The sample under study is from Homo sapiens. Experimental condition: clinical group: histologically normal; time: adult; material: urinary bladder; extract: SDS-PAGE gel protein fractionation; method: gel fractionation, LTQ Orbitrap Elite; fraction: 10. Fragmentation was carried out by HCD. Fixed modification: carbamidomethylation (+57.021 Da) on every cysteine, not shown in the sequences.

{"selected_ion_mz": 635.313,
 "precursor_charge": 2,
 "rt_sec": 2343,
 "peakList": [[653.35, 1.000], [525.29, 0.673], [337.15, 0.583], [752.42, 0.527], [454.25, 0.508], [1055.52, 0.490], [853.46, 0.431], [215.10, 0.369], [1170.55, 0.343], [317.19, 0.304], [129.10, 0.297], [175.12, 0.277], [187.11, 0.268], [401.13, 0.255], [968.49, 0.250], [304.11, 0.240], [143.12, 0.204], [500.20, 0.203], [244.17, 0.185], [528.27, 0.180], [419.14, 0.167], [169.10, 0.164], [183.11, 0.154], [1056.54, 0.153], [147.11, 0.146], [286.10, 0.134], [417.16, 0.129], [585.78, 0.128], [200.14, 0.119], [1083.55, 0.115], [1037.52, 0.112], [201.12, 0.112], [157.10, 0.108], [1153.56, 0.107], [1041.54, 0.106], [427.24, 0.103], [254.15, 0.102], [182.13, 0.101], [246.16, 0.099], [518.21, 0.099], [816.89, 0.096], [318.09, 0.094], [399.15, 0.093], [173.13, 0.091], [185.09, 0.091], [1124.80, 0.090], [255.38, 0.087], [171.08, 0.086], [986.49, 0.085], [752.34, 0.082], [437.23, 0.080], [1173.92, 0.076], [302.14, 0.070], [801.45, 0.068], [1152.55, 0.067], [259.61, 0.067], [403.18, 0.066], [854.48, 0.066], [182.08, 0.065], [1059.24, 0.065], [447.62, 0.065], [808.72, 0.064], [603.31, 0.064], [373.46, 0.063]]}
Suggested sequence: VDSDTVQAHAAR
Reliability: 0.99
PTMs: none
Share of listed intensity explained: 66%
Backbone bonds with an ion: 11 of 11
Precursor neutral mass: 1268.611 Da
Order taken from the database: none
Fragment matches:
m/z 173.13: int. TV-CO
m/z 175.12: y1
m/z 183.11: int. TV-H2O
m/z 187.11: a2
m/z 201.12: int. TV
m/z 215.10: b2
m/z 246.16: y2
m/z 286.10: int. SDT-H2O
m/z 302.14: b3
m/z 304.11: int. SDT
m/z 317.19: y3
m/z 318.09: int. DSD
m/z 399.15: b4-H2O
m/z 403.18: int. SDTV
m/z 417.16: b4
m/z 419.14: int. DSDT
m/z 427.24: y8++
m/z 437.23: y4-NH3
m/z 454.25: y4
m/z 500.20: b5-H2O
m/z 518.21: b5
m/z 525.29: y5
m/z 528.27: y10++
m/z 585.78: y11++
m/z 653.35: y6
m/z 752.42: y7
m/z 853.46: y8
m/z 968.49: y9
m/z 1037.52: y10-H2O
m/z 1055.52: y10
m/z 1170.55: y11